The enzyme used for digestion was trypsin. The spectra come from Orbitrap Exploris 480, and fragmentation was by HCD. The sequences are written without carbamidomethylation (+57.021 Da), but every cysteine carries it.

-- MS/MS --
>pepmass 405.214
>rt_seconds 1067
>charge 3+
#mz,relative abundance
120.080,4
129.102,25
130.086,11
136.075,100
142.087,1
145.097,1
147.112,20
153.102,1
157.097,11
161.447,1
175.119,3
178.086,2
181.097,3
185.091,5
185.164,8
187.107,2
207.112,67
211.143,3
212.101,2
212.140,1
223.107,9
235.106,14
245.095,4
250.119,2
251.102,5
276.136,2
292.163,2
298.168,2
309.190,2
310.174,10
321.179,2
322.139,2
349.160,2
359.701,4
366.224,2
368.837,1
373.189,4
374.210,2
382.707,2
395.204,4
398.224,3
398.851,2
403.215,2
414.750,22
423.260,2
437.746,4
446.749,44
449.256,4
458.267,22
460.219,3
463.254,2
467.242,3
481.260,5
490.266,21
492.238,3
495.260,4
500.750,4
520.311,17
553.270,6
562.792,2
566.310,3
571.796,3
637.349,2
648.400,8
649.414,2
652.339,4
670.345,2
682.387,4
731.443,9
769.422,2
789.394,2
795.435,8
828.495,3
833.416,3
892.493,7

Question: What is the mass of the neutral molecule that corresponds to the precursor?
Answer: The expression (m/z − 1.00728) × 3 evaluates to 1212.620 Da.

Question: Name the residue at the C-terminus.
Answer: K (lysine).

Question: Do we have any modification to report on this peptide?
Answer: Yes. The peptide carries the following: oxidation on M5.

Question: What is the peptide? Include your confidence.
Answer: AYSPM[Oxidation]KPLYK
Estimated probability: 0.99

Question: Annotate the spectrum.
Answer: {"147.112": "y1", "310.174": "y2", "423.260": "y3", "520.311": "y4", "648.400": "y5", "795.435": "y6", "398.224": "y6++", "892.493": "y7", "446.749": "y7++", "298.168": "y7+++", "490.266": "y8++", "571.796": "y9++", "235.106": "b2", "322.139": "b3", "129.102": "y1-H2O", "130.086": "y1-NH3", "292.163": "y2-H2O", "731.443": "y6-CH4SO", "366.224": "y6-CH4SO++", "828.495": "y7-CH4SO", "414.750": "y7-CH4SO++", "458.267": "y8-CH4SO++", "481.260": "y8-H2O++", "562.792": "y9-H2O++", "207.112": "a2", "157.097": "internal SP-CO", "185.091": "internal SP", "211.143": "internal PL", "223.107": "internal YS-CO", "245.095": "internal PM[Oxidation]", "251.102": "internal YS", "276.136": "internal M[Oxidation]K", "373.189": "internal PM[Oxidation]K", "460.219": "internal SPM[Oxidation]K", "136.075": "immonium Y"}